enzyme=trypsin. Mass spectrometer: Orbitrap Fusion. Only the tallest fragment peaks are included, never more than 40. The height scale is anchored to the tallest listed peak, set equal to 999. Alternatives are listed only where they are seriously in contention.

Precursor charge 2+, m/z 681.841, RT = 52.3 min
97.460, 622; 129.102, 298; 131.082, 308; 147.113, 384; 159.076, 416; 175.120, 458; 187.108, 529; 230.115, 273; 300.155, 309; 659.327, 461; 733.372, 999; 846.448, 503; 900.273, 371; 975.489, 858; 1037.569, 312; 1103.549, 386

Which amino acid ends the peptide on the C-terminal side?
K (lysine).

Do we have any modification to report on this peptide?
No reportable modification.

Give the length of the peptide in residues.
The peptide is 13 residues long.

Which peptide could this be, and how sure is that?
SATGAELSEEQIK (confident, 99%)

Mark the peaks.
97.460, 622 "unassigned"; 129.102, 298 "y1-H2O"; 131.082, 308 "a2"; 147.113, 384 "y1"; 159.076, 416 "b2"; 175.120, 458 "unassigned"; 187.108, 529 "unassigned"; 230.115, 273 "unassigned"; 300.155, 309 "unassigned"; 659.327, 461 "unassigned"; 733.372, 999 "y6"; 846.448, 503 "y7"; 900.273, 371 "unassigned"; 975.489, 858 "y8"; 1037.569, 312 "unassigned"; 1103.549, 386 "y10"

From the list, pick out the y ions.
y1, y6, y7, y8 and y10.

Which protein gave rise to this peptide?
Uncharacterized protein (CHLRE_16g659950v5, A8J8M5), residues 348 to 360; the same sequence is also encoded elsewhere (other genes: 1).

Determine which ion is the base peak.
The ion y6 accounts for m/z 733.372: the last 6 residues (SEEQIK), charge 1+.